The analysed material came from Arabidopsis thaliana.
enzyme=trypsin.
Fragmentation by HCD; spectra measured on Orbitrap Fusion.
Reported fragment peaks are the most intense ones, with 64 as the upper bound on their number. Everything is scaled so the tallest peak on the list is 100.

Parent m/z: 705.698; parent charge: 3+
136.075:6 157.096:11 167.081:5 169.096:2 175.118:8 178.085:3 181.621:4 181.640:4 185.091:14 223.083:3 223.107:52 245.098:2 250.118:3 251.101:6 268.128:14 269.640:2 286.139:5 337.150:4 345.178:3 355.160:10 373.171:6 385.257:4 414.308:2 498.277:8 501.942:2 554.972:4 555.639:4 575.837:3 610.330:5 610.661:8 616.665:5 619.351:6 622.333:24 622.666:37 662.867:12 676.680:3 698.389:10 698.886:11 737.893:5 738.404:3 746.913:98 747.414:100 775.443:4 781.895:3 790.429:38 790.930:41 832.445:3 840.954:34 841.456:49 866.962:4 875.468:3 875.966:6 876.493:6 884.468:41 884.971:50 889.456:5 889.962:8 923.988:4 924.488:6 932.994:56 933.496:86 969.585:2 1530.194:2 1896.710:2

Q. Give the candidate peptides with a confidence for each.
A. SYPSTSPASSSAVTGPPRPIR
Probability: 0.99
Alternative assignments: nothing close

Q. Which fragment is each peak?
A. 136.075 immonium Y | 157.096 internal PS-28 | 167.081 internal PS-18 | 169.096 internal PA | 175.118 y1 | 185.091 internal PS | 223.107 a2 | 251.101 b2 | 268.128 internal PST-18 | 286.139 internal PST | 345.178 internal SSAV | 373.171 internal PSTS | 385.257 y3 | 575.837 y11^2+ | 619.351 y12^2+ | 622.333 y19^3+ | 622.666 y19^3+ isotope | 662.867 y13^2+ | 698.389 y14^2+ | 698.886 y14^2+ isotope | 738.404 y15-17^2+ | 746.913 y15^2+ | 747.414 y15^2+ isotope | 790.429 y16^2+ | 790.930 y16^2+ isotope | 832.445 y17-17^2+ | 840.954 y17^2+ | 841.456 y17^2+ isotope | 875.468 y18-18^2+ | 875.966 y18-18^2+ isotope | 876.493 y8-17 | 884.468 y18^2+ | 884.971 y18^2+ isotope | 923.988 y19-18^2+ | 924.488 y19-17^2+ | 932.994 y19^2+ | 933.496 y19^2+ isotope